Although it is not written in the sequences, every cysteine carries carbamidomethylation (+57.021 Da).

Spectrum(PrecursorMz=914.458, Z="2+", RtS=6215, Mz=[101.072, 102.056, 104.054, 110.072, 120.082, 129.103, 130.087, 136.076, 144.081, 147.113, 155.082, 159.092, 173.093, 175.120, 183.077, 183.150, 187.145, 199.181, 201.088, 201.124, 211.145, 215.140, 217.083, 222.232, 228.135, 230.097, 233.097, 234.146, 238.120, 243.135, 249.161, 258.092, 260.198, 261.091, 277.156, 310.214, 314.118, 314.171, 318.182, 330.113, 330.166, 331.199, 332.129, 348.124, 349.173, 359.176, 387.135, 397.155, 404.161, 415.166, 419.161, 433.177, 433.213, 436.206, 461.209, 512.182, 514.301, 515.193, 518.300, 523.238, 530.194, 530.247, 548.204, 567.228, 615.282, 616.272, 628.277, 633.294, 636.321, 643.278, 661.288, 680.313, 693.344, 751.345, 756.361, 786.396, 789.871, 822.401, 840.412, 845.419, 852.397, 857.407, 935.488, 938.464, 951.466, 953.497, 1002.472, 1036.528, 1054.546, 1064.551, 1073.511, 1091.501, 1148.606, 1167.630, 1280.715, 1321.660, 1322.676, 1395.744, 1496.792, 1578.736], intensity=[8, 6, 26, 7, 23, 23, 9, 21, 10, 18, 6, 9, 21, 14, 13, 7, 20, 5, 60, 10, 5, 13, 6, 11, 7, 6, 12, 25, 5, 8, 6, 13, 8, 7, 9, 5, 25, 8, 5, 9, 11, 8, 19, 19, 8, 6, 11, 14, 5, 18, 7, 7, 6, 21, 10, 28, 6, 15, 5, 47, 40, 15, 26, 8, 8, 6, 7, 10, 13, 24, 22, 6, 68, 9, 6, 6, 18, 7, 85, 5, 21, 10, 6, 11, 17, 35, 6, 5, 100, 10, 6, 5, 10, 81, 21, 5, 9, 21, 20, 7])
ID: EAMTDIITLFGLSSN(deam)SK (0.99)
Intensity explained: 69%
Bond coverage: 15 of 16
Protein match: Carnitine O-palmitoyltransferase 1, liver isoform (CPT1A, P50416)
Neutral mass: 1826.901 Da
Order not shown by the fragments: E1-A2
Fragment assignments:
147.11: y_1 +K
234.15: y_2 +S
349.17: y_3 +N(deam)
436.21: y_4 +S
523.24: y_5 +S
636.32: y_6 +L
693.34: y_7 +G
840.41: y_8 +F
953.50: y_9 +L
1054.55: y_10 +T
1167.63: y_11 +I
1280.72: y_12 +I
1395.74: y_13 +D
1496.79: y_14 +T
201.09: b_2 +EA
332.13: b_3 +M
433.18: b_4 +T
548.20: b_5 +D
661.29: b_6 +I
129.10: y_1-18
130.09: y_1-17
822.40: y_8-18
935.49: y_9-18
1036.53: y_10-18
183.08: b_2-18
314.12: b_3-18
415.17: b_4-18
530.19: b_5-18
643.28: b_6-18
756.36: b_7-18
857.41: b_8-18
102.06: a_1
173.09: a_2
633.29: a_6
187.15: IT-28 internal
201.12: LS internal
215.14: IT internal
217.08: TD internal
233.10: MT internal
318.18: LFG internal
330.11: MTD-18 internal
330.17: TDI internal
348.12: MTD internal
419.16: AMTD internal
461.21: MTDI internal
104.05: M immonium
120.08: F immonium

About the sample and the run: The sample was taken from Homo sapiens. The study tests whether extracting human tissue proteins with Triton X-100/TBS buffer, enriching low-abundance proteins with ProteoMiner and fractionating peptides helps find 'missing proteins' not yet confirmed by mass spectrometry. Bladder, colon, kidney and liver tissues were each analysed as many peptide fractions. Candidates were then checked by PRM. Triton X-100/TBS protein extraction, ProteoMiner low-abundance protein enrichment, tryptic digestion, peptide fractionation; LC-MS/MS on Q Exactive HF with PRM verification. Recorded for this sample: material: bladder tissue; method: LC-MS/MS, Q Exactive HF. Digested with trypsin. The data were collected using HCD fragmentation.